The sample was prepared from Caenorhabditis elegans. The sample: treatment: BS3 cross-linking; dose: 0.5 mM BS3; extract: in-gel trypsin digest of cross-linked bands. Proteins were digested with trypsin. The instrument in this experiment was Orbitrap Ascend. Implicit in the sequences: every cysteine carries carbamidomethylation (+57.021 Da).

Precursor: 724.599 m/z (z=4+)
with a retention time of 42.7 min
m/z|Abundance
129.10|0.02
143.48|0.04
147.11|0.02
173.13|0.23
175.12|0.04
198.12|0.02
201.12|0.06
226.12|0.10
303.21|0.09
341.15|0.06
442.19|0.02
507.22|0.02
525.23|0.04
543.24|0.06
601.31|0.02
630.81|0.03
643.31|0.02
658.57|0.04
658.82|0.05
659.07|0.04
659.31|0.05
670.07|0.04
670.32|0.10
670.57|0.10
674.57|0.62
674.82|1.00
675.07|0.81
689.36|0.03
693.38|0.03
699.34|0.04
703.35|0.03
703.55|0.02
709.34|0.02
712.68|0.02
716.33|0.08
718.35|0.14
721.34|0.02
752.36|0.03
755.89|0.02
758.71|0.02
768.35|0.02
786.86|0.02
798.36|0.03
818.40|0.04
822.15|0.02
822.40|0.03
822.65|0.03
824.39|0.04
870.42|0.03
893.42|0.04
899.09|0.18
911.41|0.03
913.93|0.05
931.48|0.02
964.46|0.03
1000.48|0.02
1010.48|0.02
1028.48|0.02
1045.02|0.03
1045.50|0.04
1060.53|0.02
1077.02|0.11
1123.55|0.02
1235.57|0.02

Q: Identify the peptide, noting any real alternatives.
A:
* TVPQDTTPGATSNDLHHLVSVM(ox)CDKR - 0.99

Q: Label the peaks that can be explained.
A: 173.13 -> a2; 175.12 -> y1; 201.12 -> b2; 226.12 -> PGA internal; 303.21 -> y2; 341.15 -> PQD internal; 442.19 -> PQDT internal; 543.24 -> PQDTT internal; 630.81 -> y10^2+; 643.31 -> y16^3+; 674.57 -> y24^4+; 674.82 -> y24^4+ iso1; 675.07 -> y24^4+ iso2; 699.34 -> y11^2+; 718.35 -> y19^3+; 755.89 -> y12^2+; 822.40 -> b8-18; 870.42 -> y14^2+; 899.09 -> y24^3+; 911.41 -> y7; 913.93 -> y15^2+; 964.46 -> y16^2+; 1010.48 -> y8; 1028.48 -> y18^2+; 1045.02 -> y19-64^2+; 1077.02 -> y19^2+; 1123.55 -> y9; 1235.57 -> y22^2+